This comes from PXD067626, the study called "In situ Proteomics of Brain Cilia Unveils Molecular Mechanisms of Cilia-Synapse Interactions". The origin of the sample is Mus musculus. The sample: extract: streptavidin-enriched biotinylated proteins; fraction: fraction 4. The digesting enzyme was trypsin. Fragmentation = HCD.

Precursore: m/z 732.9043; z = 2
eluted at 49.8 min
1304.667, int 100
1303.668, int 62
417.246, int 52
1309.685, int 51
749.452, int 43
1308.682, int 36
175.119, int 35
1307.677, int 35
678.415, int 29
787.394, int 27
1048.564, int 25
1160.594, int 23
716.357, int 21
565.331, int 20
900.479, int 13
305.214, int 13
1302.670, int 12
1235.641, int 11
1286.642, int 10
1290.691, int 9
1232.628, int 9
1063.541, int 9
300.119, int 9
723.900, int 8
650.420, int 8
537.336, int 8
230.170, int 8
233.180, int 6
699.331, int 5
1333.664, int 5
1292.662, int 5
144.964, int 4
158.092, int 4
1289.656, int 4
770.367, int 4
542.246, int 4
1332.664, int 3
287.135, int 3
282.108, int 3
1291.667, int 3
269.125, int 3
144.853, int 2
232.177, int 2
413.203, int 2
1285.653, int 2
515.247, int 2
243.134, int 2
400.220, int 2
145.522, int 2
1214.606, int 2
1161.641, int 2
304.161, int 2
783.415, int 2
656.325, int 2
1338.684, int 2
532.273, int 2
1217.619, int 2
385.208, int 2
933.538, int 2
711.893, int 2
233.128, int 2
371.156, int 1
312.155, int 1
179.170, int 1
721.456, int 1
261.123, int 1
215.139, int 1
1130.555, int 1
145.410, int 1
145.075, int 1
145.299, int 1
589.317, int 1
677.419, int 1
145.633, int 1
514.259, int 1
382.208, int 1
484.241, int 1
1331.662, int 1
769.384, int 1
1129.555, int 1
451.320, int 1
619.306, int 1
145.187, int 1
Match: [TMTpro]-PYIAPSDLER, probability 99%
Formula: C60[13C]7H106N14[15N]2O20 | Intensity explained: 46% | Cleavages seen: 9 of 9 | Protein: Atlastin-2 (Atl2, Q6PA06) | Protein's organism: Mus musculus | Measured neutral mass: 1463.794 Da | Residues the ladder does not order: none
Ion assignments: 158.092 [y1-NH3] | 175.119 [y1] | 215.139 [LE-CO internal] | 243.134 [LE internal] | 282.108 [PSD-H2O internal] | 287.135 [y2-NH3] | 300.119 [PSD internal] | 304.161 [y2] | 305.214 [cleaved tag] | 371.156 [APSD internal] | 400.220 [y3-NH3] | 413.203 [PSDL internal] | 417.246 [y3] | 514.259 [y4-H2O] | 515.247 [y4-NH3] | 532.273 [y4] | 537.336 [a2] | 542.246 [PSDLE internal] | 565.331 [b2] | 619.306 [y5] | 650.420 [a3] | 678.415 [b3] | 699.331 [y6-NH3] | 716.357 [y6] | 721.456 [a4] | 723.900 [prec-H2O^2+] | 749.452 [b4] | 769.384 [y7-H2O] | 770.367 [y7-NH3] | 787.394 [y7] | 900.479 [y8] | 933.538 [b6] | 1048.564 [b7] | 1063.541 [y9] | 1161.641 [b8] | 1290.691 [b9]